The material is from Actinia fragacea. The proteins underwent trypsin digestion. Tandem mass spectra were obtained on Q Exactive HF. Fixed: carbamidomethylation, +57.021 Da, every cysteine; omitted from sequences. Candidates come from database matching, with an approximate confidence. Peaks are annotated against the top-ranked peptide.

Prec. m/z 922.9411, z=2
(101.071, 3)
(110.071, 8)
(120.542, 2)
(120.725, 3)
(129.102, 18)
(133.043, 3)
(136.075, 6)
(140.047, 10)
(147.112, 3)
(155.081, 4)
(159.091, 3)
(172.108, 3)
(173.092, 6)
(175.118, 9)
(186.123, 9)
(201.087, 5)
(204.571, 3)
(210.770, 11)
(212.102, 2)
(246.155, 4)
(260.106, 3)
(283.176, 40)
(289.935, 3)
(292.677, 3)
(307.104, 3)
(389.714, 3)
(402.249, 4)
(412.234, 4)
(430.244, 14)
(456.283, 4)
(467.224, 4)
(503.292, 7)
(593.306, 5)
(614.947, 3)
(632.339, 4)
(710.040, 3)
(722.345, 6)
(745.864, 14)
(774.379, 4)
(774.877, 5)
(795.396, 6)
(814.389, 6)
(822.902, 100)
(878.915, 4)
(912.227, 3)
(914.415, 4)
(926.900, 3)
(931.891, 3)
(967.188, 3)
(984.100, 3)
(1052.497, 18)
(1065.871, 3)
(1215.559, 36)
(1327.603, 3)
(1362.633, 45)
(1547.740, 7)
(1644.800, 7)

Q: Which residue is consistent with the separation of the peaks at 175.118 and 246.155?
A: The two peaks differ by 71.037; this matches alanine (A), residue mass 71.037.

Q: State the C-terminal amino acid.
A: The residue is arginine (R).

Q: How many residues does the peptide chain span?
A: The peptide has 16 residues.

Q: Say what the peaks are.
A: 101.071 = immonium Q | 136.075 = immonium Y | 155.081 = int(PG) | 173.092 = a2 | 175.118 = y1 | 186.123 = int(GK) | 201.087 = b2 | 246.155 = y2 | 283.176 = int(PGK) | 430.244 = int(PGKF) | 503.292 = y5 | 593.306 = int(PGKFY) | 632.339 = y6 | 722.345 = int(PGKFYE) | 745.864 = y12(2+) | 774.379 = y13(2+) | 774.877 = y13(2+)+i | 795.396 = y7 | 814.389 = y14-NH3(2+) | 822.902 = y14(2+) | 878.915 = y15-NH3(2+) | 1052.497 = y9 | 1215.559 = y10 | 1362.633 = y11 | 1547.740 = y13 | 1644.800 = y14

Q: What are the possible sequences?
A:
1) AEPGKFYEQYESAVAR 99%

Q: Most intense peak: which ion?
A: m/z 822.902 represents y14(2+), namely the last 14 residues (PGKFYEQYESAVAR), charge 2+.

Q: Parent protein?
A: GFP-like non-fluorescent chromoprotein FP595 (LOC116302120, A0A6P8ILA5, Actinia tenebrosa), residues 205 to 220 (other genes whose proteins hold it: 5).